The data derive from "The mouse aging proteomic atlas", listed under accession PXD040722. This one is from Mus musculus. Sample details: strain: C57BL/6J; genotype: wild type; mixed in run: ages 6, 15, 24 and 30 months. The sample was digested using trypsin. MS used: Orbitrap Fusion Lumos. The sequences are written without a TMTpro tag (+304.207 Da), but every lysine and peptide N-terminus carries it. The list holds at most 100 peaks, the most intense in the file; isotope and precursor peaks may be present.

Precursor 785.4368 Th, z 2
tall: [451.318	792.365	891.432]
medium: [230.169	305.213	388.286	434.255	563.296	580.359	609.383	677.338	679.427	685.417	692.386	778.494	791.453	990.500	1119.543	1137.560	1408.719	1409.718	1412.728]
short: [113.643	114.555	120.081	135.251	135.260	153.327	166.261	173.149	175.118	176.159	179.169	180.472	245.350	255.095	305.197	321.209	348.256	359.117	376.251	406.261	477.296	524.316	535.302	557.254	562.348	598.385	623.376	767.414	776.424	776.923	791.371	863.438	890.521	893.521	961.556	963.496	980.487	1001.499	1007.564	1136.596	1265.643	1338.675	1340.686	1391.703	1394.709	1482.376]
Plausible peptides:
1) EENDVVEK: 0.99
Molecular formula: C55[13C]14H114N12[15N]4O24
Theoretical neutral mass: 1568.8543 Da
Error: +3.0 ppm
Share of listed intensity explained: 62%
Protein: Sorting nexin-8 (Snx8, Q8CFD4)
Position in protein: 304-311
Labelled peaks: y1 at 451.318; y2 at 580.359; y3 at 679.427; y4 at 778.494; y5 at 893.521; y6 at 1007.564; y7 at 1136.596; b1 at 434.255; b2 at 563.296; b3 at 677.338; b4 at 792.365; b5 at 891.432; b6 at 990.500; b7 at 1119.543; y2-18 at 562.348; a1 at 406.261; a2 at 535.302; a5 at 863.438; parent-18(2+) at 776.424; parent-17(2+) at 776.923; END internal at 359.117; whole tag at 305.213